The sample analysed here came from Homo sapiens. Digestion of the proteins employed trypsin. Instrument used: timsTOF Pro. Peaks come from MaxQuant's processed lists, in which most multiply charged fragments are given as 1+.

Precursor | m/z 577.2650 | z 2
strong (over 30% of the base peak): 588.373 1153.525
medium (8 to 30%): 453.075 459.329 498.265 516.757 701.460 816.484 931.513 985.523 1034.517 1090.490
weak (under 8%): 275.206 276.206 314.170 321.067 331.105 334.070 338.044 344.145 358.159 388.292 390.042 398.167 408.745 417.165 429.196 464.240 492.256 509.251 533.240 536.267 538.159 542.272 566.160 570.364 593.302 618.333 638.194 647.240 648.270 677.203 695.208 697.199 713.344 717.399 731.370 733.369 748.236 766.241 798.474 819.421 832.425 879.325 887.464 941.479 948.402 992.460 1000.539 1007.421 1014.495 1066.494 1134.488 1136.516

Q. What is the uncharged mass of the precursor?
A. Subtract 1.00728 from the m/z and multiply the result by 2: 1152.515 Da.

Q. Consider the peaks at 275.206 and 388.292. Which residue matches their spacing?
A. Gap of 113.086 observed, consistent with residue mass 113.084 for leucine or isoleucine (L/I).

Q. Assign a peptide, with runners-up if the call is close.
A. C[Cysteinyl]DDLEALKK
How sure: 90%
Other contenders: n/a

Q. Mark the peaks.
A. y2 at 275.206; LEA internal at 314.170; b2 at 338.044; DDL internal at 344.145; DLE internal at 358.159; y3 at 388.292; y7++ at 408.745; DLEA internal at 429.196; b3 at 453.075; y4 at 459.329; b4 at 566.160; y5-H2O at 570.364; y5 at 588.373; b5 at 695.208; y6 at 701.460; b6-H2O at 748.236; b6 at 766.241; y7-H2O at 798.474; y7 at 816.484; b7 at 879.325; y8 at 931.513; b8 at 1007.421; precursor at 1153.525

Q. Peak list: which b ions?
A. b2, b3, b4, b5, b6, b7 and b8.

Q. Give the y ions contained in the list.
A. y2, y3, y4, y5, y6, y7 and y8.